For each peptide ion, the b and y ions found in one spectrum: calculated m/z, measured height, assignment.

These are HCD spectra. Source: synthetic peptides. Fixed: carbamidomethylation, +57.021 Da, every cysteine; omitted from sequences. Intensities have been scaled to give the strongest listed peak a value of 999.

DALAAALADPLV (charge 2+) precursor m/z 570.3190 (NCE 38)
(118.086;230) "y1"
(187.071;639) "b2"
(231.170;240) "y2"
(300.155;999) "b3"
(328.223;769) "y3"
(371.193;539) "b4"
(442.230;509) "b5"
(443.250;120) "y4"
(513.267;539) "b6"
(626.351;240) "b7"
(627.371;40) "y6"
(697.388;70) "b8"

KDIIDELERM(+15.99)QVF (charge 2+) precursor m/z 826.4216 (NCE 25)
(166.086;20) "y1"
(244.129;60) "b2"
(265.155;10) "y2"
(357.213;70) "b3"
(470.297;60) "b4"
(540.249;10) "y4"
(585.324;100) "b5"
(630.319;30) "b10^2+"
(694.348;280) "b11^2+"
(696.350;70) "y5"
(714.367;30) "b6"
(743.882;999) "b12^2+"
(825.392;60) "y6"
(938.476;50) "y7"
(956.494;60) "b8"
(1067.519;80) "y8"
(1112.595;30) "b9"
(1182.546;90) "y9"
(1259.630;20) "b10"
(1295.630;50) "y10"
(1408.714;30) "y11"
(1523.741;30) "y12"

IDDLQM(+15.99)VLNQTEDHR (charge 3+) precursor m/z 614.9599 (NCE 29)
(175.119;190) "y1"
(229.118;529) "b2"
(312.178;939) "y2"
(329.151;40) "y5^2+"
(344.145;759) "b3"
(427.205;160) "y3"
(450.202;140) "y7^2+"
(457.229;60) "b4"
(506.744;180) "y8^2+"
(556.247;300) "y4"
(585.288;150) "b5"
(629.796;310) "y10^2+"
(657.295;549) "y5"
(693.825;340) "y11^2+"
(732.323;140) "b6"
(750.367;230) "y12^2+"
(785.354;410) "y6"
(807.881;619) "y13^2+"
(831.392;180) "b7"
(865.394;999) "y14^2+"
(899.397;899) "y7"
(1012.481;659) "y8"
(1111.549;310) "y9"
(1258.584;150) "y10"

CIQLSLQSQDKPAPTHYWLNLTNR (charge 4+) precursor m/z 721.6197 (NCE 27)
(175.119;184) "y1"
(274.122;605) "b2"
(390.210;53) "y3"
(402.181;526) "b3"
(503.294;79) "y4"
(515.265;105) "b4"
(540.285;53) "y8^2+"
(602.297;53) "b5"
(608.815;105) "y9^2+"
(609.316;131) "y15^3+"
(617.337;237) "y5"
(681.013;53) "y17^3+"
(699.856;53) "b12^2+"
(707.865;105) "y11^2+"
(715.381;237) "b6"
(718.686;79) "b18^3+"
(730.421;315) "y6"
(761.394;79) "y19^3+"
(783.901;53) "b14^2+"
(790.405;342) "y20^3+"
(791.910;184) "y13^2+"
(828.099;210) "y21^3+"
(855.957;158) "y14^2+"
(865.772;999) "b22^3+"
(870.786;158) "y22^3+"
(913.471;105) "y15^2+"
(916.500;421) "y7"
(977.500;53) "y16^2+"
(984.486;53) "b17^2+"
(1021.016;184) "y17^2+"
(1077.526;131) "b18^2+"
(1079.563;315) "y8"
(1085.045;53) "y18^2+"
(1185.104;53) "y20^2+"
(1216.622;26) "y9"
(1241.646;53) "y21^2+"

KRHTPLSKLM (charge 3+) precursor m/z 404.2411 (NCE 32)
(150.058;999) "y1"
(211.635;354) "b3^2+"
(262.159;307) "b4^2+"
(263.142;231) "y2"
(285.203;246) "b2"
(344.707;630) "y6^2+"
(367.227;184) "b6^2+"
(391.237;200) "y3"
(410.743;108) "b7^2+"
(422.262;261) "b3"
(474.791;384) "b8^2+"
(478.269;492) "y4"
(523.310;246) "b4"
(531.333;323) "b9^2+"
(591.353;277) "y5"
(688.406;354) "y6"
(820.479;200) "b7"
(948.574;77) "b8"

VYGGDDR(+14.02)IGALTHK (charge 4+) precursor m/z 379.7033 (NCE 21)
(147.113;30) "y1"
(249.655;40) "y4^2+"
(263.139;120) "b2"
(284.172;50) "y2"
(285.174;40) "y5^2+"
(313.685;50) "y6^2+"
(342.201;120) "y9^3+"
(380.544;30) "y10^3+"
(385.219;130) "y3"
(399.551;230) "y11^3+"
(418.558;889) "y12^3+"
(455.285;40) "y8^2+"
(472.913;669) "y13^3+"
(492.209;10) "b5"
(498.303;90) "y4"
(509.751;10) "b10^2+"
(512.799;250) "y9^2+"
(569.341;50) "y5"
(570.312;470) "y10^2+"
(598.823;380) "y11^2+"
(626.362;140) "y6"
(627.333;999) "y12^2+"

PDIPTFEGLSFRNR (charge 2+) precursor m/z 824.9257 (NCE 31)
(175.119;40) "y1"
(213.087;150) "b2"
(289.162;10) "y2"
(326.171;50) "b3"
(425.238;20) "y7^2+"
(662.344;230) "y11^2+"
(718.886;999) "y12^2+"
(776.399;20) "y13^2+"
(800.383;10) "b7"
(849.469;50) "y7"
(978.512;10) "y8"
(1323.680;40) "y11"
(1474.733;10) "b13"

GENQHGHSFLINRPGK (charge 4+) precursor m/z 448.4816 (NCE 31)
(147.113;90) "y1"
(187.071;440) "b2"
(204.134;50) "y2"
(286.169;20) "y5^2+"
(301.114;30) "b3"
(301.187;210) "y3"
(332.142;20) "b9^3+"
(342.711;150) "y6^2+"
(380.660;120) "b7^2+"
(390.224;50) "y10^3+"
(399.253;210) "y7^2+"
(409.232;90) "y11^3+"
(424.176;50) "b8^2+"
(429.173;20) "b4"
(454.918;140) "y12^3+"
(457.288;90) "y4"
(472.787;100) "y8^2+"
(497.580;20) "b13^3+"
(497.710;90) "b9^2+"
(516.303;210) "y9^2+"
(535.618;310) "y14^3+"
(548.938;20) "b15^3+"
(566.232;60) "b5"
(571.331;929) "y5"
(584.833;80) "y10^2+"
(613.344;180) "y11^2+"
(681.873;290) "y12^2+"
(684.415;999) "y6"
(797.499;559) "y7"
(944.568;120) "y8"
(1031.600;70) "y9"

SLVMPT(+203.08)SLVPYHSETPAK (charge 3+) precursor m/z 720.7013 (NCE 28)
(147.113;30) "y1"
(201.123;619) "b2"
(300.192;999) "b3"
(315.203;120) "y3"
(416.250;50) "y4"
(431.232;90) "b4"
(515.254;70) "y9^2+"
(545.293;10) "y5"
(564.788;20) "y10^2+"
(632.325;60) "y6"
(664.846;80) "y12^2+"
(764.889;290) "b12^2+"
(769.384;50) "y7"
(865.436;50) "y14^2+"
(932.447;20) "y8"
(980.490;210) "y16^2+"
(1029.500;839) "y9"
(1128.568;160) "y10"
(1241.652;40) "y11"
(1328.684;60) "y12"
(1528.772;130) "b12"

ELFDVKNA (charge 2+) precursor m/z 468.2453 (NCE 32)
(204.098;240) "y2"
(243.134;390) "b2"
(332.193;999) "y3"
(347.182;100) "y6^2+"
(431.261;659) "y4"
(546.288;709) "y5"
(693.357;599) "y6"

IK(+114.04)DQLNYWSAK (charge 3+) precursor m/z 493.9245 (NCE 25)
(147.113;130) "y1"
(218.150;70) "y2"
(300.161;100) "b4^2+"
(305.182;460) "y3"
(327.666;80) "y5^2+"
(356.229;70) "b2"
(356.703;40) "b5^2+"
(384.687;60) "y6^2+"
(413.725;60) "b6^2+"
(471.256;70) "b3"
(491.261;659) "y4"
(495.256;80) "b7^2+"
(599.315;979) "b4"
(654.325;809) "y5"
(667.330;30) "b10^2+"
(683.841;90) "y10^2+"
(712.399;350) "b5"
(768.367;999) "y6"
(826.442;200) "b6"
(881.452;60) "y7"
(989.505;40) "b7"

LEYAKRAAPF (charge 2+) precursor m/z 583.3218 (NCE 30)
(166.086;999) "y1"
(243.134;420) "b2"
(263.139;729) "y2"
(334.176;60) "y3"
(406.197;80) "b3"
(452.256;50) "b8^2+"
(462.259;719) "y8^2+"
(477.234;50) "b4"
(500.782;120) "b9^2+"
(526.780;320) "y9^2+"
(561.314;110) "y5"
(689.409;140) "y6"
(760.446;250) "y7"
(903.505;519) "b8"
(923.510;490) "y8"
(1052.552;80) "y9"

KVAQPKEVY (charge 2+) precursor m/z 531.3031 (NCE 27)
(182.081;350) "y1"
(228.171;160) "b2"
(281.150;260) "y2"
(299.208;90) "b3"
(326.711;10) "b6^2+"
(391.232;190) "b7^2+"
(410.192;20) "y3"
(427.266;390) "b4"
(440.766;999) "b8^2+"
(524.319;60) "b5"
(538.287;30) "y4"
(635.340;729) "y5"
(652.414;190) "b6"
(781.457;280) "b7"
(834.436;519) "y7"
(880.525;260) "b8"
(933.504;270) "y8"

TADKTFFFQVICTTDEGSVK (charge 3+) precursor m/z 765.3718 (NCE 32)
(147.113;110) "y1"
(173.092;180) "b2"
(246.181;40) "y2"
(288.119;40) "b3"
(333.213;60) "y3"
(390.235;170) "y4"
(406.203;50) "b7^2+"
(416.214;50) "b4"
(479.737;90) "b8^2+"
(498.719;90) "y9^2+"
(517.262;70) "b5"
(519.277;230) "y5"
(543.766;260) "b9^2+"
(593.301;60) "b10^2+"
(634.304;150) "y6"
(664.330;130) "b6"
(735.352;290) "y7"
(811.398;400) "b7"
(836.400;559) "y8"
(888.419;30) "b15^2+"
(958.467;260) "b8"
(996.430;999) "y9"
(1086.526;330) "b9"
(1109.514;529) "y10"
(1185.594;170) "b10"
(1208.583;170) "y11"
(1298.678;20) "b11"
(1336.641;30) "y12"